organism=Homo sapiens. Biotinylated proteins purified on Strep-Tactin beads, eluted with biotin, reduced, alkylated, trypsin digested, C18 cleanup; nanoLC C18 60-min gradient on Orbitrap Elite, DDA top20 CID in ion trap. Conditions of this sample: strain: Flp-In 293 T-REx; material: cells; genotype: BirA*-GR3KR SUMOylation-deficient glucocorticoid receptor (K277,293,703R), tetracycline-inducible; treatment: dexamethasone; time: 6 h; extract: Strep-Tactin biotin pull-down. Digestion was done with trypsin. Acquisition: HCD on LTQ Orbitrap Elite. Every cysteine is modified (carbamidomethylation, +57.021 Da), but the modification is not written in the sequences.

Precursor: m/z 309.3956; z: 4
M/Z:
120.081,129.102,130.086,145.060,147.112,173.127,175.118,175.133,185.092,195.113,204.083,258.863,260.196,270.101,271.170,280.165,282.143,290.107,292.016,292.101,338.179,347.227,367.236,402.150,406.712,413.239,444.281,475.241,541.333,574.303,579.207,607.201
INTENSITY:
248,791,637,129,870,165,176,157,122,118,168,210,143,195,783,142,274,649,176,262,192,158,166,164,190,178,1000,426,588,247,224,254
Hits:
  SGDHCHPPSIK, probability 99%
PTMs: only the fixed ones; Formula: C51H79N17O17S; Calculated mass: 1233.5561 Da; Bond coverage: 6 of 10; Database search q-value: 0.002; Organism: Homo sapiens; Precursor neutral mass: 1233.553 Da
Peak identities: y1 = 147.112; y2 = 260.196; y3 = 347.227; y4 = 444.281; y5 = 541.333; y5^2 = 271.170; b2 = 145.060; y1-H2O = 129.102; y1-NH3 = 130.086; int. PS = 185.092; int. PP = 195.113; int. PPS = 282.143